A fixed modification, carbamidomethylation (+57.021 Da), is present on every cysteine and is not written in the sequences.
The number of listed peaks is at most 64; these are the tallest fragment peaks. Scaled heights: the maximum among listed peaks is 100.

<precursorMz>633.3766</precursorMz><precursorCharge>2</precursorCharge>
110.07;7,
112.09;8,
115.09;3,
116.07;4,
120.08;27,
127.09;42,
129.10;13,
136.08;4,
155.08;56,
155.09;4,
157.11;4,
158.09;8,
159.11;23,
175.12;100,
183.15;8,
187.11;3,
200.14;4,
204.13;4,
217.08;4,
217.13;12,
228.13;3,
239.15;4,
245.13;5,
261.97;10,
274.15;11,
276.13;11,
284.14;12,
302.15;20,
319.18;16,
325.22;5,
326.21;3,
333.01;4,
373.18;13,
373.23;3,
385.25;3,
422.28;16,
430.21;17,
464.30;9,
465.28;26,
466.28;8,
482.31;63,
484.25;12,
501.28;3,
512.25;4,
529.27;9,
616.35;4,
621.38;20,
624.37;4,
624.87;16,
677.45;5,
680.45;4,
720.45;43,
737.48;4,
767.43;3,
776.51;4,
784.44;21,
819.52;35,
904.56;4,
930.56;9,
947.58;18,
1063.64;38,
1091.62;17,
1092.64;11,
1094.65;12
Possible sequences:
#1 GPFQVVRPPLR 99%
Mods: none | Molecular formula: C59H96N18O13 | Calculated mass: 1264.7404 Da | Precursor mass error: -1.4 ppm | Share of listed intensity explained: 72% | Bond coverage: 7 of 10 | Observed mass: 1264.739 Da | Order taken from the database: G1-P2, V6-R7, P9-L10
Marked peaks:
110.07;7 = n/a,
112.09;8 = Imm-R-NH3,
115.09;3 = n/a,
116.07;4 = n/a,
120.08;27 = Imm-F,
127.09;42 = a2,
129.10;13 = n/a,
136.08;4 = n/a,
155.08;56 = b2,
155.09;4 = n/a,
157.11;4 = y1-H2O,
158.09;8 = y1-NH3,
159.11;23 = n/a,
175.12;100 = y1,
183.15;8 = n/a,
187.11;3 = n/a,
200.14;4 = internal QV-CO,
204.13;4 = n/a,
217.08;4 = n/a,
217.13;12 = internal PF-CO,
228.13;3 = internal QV,
239.15;4 = n/a,
245.13;5 = internal PF,
261.97;10 = n/a,
274.15;11 = a3,
276.13;11 = internal FQ,
284.14;12 = b3-H2O,
302.15;20 = b3,
319.18;16 = n/a,
325.22;5 = n/a,
326.21;3 = n/a,
333.01;4 = n/a,
373.18;13 = internal PFQ,
373.23;3 = n/a,
385.25;3 = y3,
422.28;16 = n/a,
430.21;17 = b4,
464.30;9 = y4-H2O,
465.28;26 = y4-NH3,
466.28;8 = n/a,
482.31;63 = y4,
484.25;12 = n/a,
501.28;3 = a5,
512.25;4 = b5-NH3,
529.27;9 = b5,
616.35;4 = n/a,
621.38;20 = y5-NH3,
624.37;4 = precursor-H2O^2,
624.87;16 = precursor-NH3^2,
677.45;5 = n/a,
680.45;4 = n/a,
720.45;43 = y6-NH3,
737.48;4 = y6,
767.43;3 = n/a,
776.51;4 = n/a,
784.44;21 = b7,
819.52;35 = y7-NH3,
904.56;4 = n/a,
930.56;9 = n/a,
947.58;18 = y8-NH3,
1063.64;38 = n/a,
1091.62;17 = n/a,
1092.64;11 = n/a,
1094.65;12 = y9-NH3

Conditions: The sample comes from Arabidopsis thaliana. Recorded for this sample: material: seedlings, 3 days old; strain: Col-0; genotype: pACTIN2::FLAG-eL18y transgenic; extract: anti-FLAG immunoprecipitate; method: in-gel digest, nanoLC-MS/MS Q Exactive. The proteins underwent trypsin digestion. Fragmentation by HCD.